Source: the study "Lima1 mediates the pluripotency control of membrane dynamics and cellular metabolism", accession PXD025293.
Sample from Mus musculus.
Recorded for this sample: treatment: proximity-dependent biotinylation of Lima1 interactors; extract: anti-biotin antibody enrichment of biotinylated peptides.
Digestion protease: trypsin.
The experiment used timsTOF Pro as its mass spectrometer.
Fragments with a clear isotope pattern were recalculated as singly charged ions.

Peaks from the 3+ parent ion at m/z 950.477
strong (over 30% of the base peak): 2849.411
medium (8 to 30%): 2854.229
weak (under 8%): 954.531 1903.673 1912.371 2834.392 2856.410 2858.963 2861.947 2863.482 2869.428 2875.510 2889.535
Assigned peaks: parent (2849.411)
Proposed peptides:
- RLQLYQLFHYLNHWNHFGSGYR 60%